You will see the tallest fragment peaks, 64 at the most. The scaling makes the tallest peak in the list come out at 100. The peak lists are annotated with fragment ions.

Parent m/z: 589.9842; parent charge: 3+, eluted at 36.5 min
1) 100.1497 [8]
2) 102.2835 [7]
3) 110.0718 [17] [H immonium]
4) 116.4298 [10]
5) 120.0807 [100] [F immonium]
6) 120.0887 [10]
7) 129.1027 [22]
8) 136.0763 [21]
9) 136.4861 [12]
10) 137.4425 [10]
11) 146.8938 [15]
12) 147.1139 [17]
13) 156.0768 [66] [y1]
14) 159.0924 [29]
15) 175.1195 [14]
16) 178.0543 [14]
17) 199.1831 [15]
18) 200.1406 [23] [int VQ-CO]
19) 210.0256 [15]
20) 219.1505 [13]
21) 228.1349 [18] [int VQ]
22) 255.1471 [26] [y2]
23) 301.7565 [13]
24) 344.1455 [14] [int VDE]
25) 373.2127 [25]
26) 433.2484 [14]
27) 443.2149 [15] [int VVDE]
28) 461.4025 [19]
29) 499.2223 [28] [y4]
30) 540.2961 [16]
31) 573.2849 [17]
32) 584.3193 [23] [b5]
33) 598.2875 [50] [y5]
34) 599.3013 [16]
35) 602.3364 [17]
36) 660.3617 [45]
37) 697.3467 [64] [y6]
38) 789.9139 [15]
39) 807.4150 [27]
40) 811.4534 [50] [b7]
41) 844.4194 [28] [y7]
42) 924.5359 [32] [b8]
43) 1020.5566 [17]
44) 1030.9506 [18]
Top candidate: KNVQNINLFVVDEVH [confident]
Mods: none
Error: -0.4 ppm
Bonds covered: 8 of 14
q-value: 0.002
Protein: U5 small nuclear ribonucleoprotein 200 kDa helicase (SNRNP200, O75643)
Order not shown by the fragments: K1-N5, I6-N7, D12-E13

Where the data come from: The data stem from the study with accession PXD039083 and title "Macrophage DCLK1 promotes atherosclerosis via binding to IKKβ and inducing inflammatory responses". This sample is of Homo sapiens origin. Sample conditions: strain: HEK293T; material: cell lysate immunoprecipitate; genotype: Flag-DCLK1 overexpression; extract: co-immunoprecipitation. Enzyme used for proteolysis: trypsin. Mass spectrometer Q Exactive Plus, fragmentation HCD.